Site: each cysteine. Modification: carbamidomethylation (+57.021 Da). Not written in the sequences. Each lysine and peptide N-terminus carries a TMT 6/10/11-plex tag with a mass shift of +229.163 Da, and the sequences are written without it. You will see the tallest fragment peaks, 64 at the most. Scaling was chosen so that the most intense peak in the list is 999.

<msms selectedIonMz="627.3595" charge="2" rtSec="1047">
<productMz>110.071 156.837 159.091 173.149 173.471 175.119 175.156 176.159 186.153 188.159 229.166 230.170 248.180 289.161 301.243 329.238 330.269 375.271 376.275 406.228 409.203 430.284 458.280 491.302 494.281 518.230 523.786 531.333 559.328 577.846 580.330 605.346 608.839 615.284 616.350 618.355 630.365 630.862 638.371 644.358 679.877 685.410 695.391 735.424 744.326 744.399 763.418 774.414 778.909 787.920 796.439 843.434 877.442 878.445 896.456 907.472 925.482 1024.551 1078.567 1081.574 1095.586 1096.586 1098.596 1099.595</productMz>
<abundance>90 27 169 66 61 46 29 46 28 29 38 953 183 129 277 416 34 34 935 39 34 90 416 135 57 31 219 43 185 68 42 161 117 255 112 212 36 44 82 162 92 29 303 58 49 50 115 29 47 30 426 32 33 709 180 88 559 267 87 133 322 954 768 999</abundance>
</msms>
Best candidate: VETGFDK - 0.99
PTMs: only the fixed ones | Formula: C51[13C]8H94N10[15N]2O17 | Monoisotopic mass: 1252.7069 Da | Precursor error: -2.0 ppm | Intensity explained: 49% | Protein's organism: Chaetomium thermophilum | Measured neutral mass: 1252.704 Da | Stretches of unproven order: none
Interpreted peaks:
376.28,y1+
491.30,y2+
638.37,y3+
695.39,y4+
796.44,y5+
925.48,y6+
329.24,b1+
458.28,b2+
559.33,b3+
616.35,b4+
763.42,b5+
878.45,b6+
907.47,y6-H2O+
301.24,a1+
430.28,a2+
531.33,a3+
735.42,a5+
618.36,precursor-H2O++
230.17,whole tag

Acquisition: Taxonomy: Thermochaetoides thermophila. Experimental condition: strain: CGMCC 3.17990; material: mycelium; medium: CCM medium; time: 3 days growth; temperature: 30, 50 and 55 °C mixed in one TMT set; fraction: 13. Cleaved with trypsin. Spectra were recorded on Q Exactive Plus using HCD fragmentation.